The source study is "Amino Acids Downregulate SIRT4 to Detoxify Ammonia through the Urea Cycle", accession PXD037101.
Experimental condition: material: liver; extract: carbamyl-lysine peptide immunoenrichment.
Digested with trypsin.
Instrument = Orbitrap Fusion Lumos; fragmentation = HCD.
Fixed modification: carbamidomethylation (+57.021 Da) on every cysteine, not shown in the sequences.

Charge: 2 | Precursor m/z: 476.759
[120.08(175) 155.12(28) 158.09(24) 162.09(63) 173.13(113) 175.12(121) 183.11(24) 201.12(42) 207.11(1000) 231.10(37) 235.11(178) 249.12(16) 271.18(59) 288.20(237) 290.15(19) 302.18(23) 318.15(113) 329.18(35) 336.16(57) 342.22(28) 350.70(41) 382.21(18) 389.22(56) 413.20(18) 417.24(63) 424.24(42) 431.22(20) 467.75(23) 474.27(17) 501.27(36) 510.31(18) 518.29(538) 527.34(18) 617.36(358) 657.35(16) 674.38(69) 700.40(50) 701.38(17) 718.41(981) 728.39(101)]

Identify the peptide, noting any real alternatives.
SFTVTELR
Chance of being right: 0.99

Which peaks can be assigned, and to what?
y1+ at 175.12, y2+ at 288.20, y3+ at 417.24, y4+ at 518.29, y5+ at 617.36, y6+ at 718.41, b2+ at 235.11, b3+ at 336.16, y1-NH3+ at 158.09, y2-NH3+ at 271.18, y4-NH3+ at 501.27, y6-H2O+ at 700.40, y6-NH3+ at 701.38, y6-H2O++ at 350.70, y7-H2O++ at 424.24, b3-H2O+ at 318.15, a2+ at 207.11, precursor-H2O++ at 467.75, int(TV-CO) at 173.13, int(TV-H2O) at 183.11, int(TV) at 201.12, int(FT) at 249.12, int(TVTE) at 431.22, imm. F at 120.08

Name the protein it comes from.
Endoribonuclease LACTB2 (Lactb2, Q99KR3), residues 235 to 242.